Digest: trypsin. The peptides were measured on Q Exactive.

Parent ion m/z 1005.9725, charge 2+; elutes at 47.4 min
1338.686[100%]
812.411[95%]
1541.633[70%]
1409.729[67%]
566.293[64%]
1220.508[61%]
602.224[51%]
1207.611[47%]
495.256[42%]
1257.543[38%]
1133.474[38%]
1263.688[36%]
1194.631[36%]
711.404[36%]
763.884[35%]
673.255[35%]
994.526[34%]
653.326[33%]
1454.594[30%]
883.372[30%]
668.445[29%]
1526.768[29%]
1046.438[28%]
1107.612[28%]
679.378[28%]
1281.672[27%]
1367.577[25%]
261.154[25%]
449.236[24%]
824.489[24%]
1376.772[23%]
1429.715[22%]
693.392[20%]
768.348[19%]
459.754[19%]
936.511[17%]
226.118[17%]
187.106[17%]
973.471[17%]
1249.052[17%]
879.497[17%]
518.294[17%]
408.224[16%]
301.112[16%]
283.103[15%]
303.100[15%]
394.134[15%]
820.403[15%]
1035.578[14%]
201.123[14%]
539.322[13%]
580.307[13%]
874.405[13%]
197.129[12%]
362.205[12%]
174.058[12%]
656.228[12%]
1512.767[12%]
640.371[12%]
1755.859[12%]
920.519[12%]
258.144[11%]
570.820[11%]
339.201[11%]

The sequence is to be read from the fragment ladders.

The precursor m/z of 1005.9725 at charge 2+ translates to a neutral mass of 2009.930 Da.

y series, reading in from the C-terminus, initial value water plus a proton (19.018):
y2 261.154: +242.136 = a mass that would fit E + L/I, or K + N
y3 408.224: +147.070 = F
y4 495.256: +87.032 = S
y5 566.293: +71.037 = A
y6 679.378: +113.085 = L/I
y8 879.497: +200.119 = a mass that would fit L/I + S, or T + V
y9 994.526: +115.029 = D
y10 1107.612: +113.086 = L/I
y11 1194.631: +87.019 = S
y12 1281.672: +87.041 = S
y13 1338.686: +57.014 = G
y14 1409.729: +71.043 = A
Mass difference, last y ion to MH+: 601.21 = a gap of unknown composition

b ions, from the N-terminus, starting at a proton (1.007):
b1 174.058: +173.051 = M with the terminal +42.01
b2 303.100: +129.042 = E
b(n) 602.224: +299.124 = a gap of unknown composition
b(n) 673.255: +71.031 = A

Combined: (+42.01)-ME[299.124 Da]AGSSLD[200.119 Da]LASF[242.136 Da]. These steps give only the mass of each gap. Mass does not tell L from I, so L stands for either.

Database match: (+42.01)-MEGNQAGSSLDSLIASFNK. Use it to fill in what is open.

299.124 Da is GNQ, whose residues add up to 299.123.
200.119 Da is SL, whose residues add up to 200.116.
242.136 Da is NK, whose residues add up to 242.138.
Peptide mass: 2009.936 Da (calculated).

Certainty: very strong, 99%
Matched peaks: 174.058 -> b1; 261.154 -> y2; 283.103 -> int. EGN-H2O; 301.112 -> int. EGN; 303.100 -> b2; 408.224 -> y3; 495.256 -> y4; 566.293 -> y5; 602.224 -> b5; 656.228 -> b6-NH3; 673.255 -> b6; 679.378 -> y6; 879.497 -> y8; 994.526 -> y9; 1107.612 -> y10; 1194.631 -> y11; 1281.672 -> y12; 1338.686 -> y13; 1409.729 -> y14